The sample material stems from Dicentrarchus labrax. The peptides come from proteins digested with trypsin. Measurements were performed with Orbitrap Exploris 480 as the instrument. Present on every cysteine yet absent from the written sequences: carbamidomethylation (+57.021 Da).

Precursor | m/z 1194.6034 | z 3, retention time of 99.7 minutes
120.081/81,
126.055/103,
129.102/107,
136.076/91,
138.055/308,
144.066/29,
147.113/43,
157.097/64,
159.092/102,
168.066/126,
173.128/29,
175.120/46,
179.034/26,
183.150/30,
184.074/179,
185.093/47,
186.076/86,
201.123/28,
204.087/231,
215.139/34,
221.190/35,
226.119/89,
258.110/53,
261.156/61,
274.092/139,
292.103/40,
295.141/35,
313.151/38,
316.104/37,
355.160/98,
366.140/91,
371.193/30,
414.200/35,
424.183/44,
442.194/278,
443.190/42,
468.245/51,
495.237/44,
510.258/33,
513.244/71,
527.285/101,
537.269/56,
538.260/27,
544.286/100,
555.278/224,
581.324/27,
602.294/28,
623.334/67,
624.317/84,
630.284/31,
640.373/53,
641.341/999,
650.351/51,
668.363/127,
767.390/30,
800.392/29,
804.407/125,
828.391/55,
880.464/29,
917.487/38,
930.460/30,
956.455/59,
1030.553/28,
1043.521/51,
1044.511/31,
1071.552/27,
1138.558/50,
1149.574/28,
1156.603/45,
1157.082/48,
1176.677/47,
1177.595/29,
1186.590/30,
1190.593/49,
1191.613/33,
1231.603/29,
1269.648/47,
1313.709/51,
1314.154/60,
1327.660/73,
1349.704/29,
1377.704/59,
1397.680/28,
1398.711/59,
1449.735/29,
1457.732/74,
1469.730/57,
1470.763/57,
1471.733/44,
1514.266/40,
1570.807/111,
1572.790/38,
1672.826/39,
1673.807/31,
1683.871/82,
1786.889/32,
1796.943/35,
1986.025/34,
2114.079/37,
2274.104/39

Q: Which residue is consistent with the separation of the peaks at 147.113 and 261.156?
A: Measured gap 114.043 versus residue mass 114.043: a match to asparagine (N).

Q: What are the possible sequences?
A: SPQELLCGASLISDQWILTAAHCILYPPWNK
Confidence: 99%
Close rivals: none close

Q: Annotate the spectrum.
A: 129.102 = y1-H2O, 136.076 = imm Y, 147.113 = y1, 157.097 = a2, 159.092 = imm W, 173.128 = SL-CO internal, 185.093 = b2, 201.123 = SL internal, 215.139 = LT internal, 226.119 = PQ internal, 258.110 = QE internal, 261.156 = y2, 295.141 = b3-H2O, 313.151 = b3, 355.160 = PQE internal, 371.193 = QEL internal, 414.200 = a4, 424.183 = b4-H2O, 442.194 = b4, 468.245 = PQEL internal, 495.237 = PPWN internal, 527.285 = a5, 537.269 = b5-H2O, 538.260 = b5-NH3, 544.286 = y4, 555.278 = b5, 624.317 = y5-NH3, 641.341 = y5, 650.351 = b6-H2O, 668.363 = b6, 804.407 = y6, 828.391 = b7, 917.487 = y7, 956.455 = b9, 1030.553 = y8, 1138.558 = b11-H2O, 1157.082 = y19++, 1190.593 = y9, 1269.648 = b12, 1327.660 = y10, 1377.704 = y24++, 1398.711 = y11, 1457.732 = y25++, 1469.730 = y12, 1471.733 = b14, 1514.266 = y26++, 1570.807 = y13, 1683.871 = y14, 1796.943 = y15